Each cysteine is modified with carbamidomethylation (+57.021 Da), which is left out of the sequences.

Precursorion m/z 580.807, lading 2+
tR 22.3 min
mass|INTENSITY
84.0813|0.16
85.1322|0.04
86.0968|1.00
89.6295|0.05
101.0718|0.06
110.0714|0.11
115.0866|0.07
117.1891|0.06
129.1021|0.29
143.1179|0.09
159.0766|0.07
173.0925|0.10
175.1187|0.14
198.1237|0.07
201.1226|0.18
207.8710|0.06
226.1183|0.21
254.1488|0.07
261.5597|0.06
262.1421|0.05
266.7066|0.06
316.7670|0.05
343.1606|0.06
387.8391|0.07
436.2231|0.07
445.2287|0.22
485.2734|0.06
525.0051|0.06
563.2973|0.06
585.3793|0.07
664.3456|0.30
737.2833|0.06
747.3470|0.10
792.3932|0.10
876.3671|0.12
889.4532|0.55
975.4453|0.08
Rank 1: ASIPQTMAVSR (99%)
Modified residues: none; Intensity explained: 61%; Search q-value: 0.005; Source protein: Uncharacterized protein (HMP0721_0545, E6MEW2); Location: 89-99
Annotation: 86.0968 imm L/I; 101.0718 imm Q; 159.0766 b2; 175.1187 y1; 198.1237 int. PQ-CO; 201.1226 int. SI; 226.1183 int. PQ; 254.1488 b3-H2O; 436.2231 y8-H2O^2+; 445.2287 y8^2+; 563.2973 y5; 664.3456 y6; 792.3932 y7; 889.4532 y8

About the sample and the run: Organisms in this study: Anaerostipes caccae and Pseudoramibacter alactolyticus. Protease used: trypsin. Which instrument and fragmentation? Q Exactive and HCD.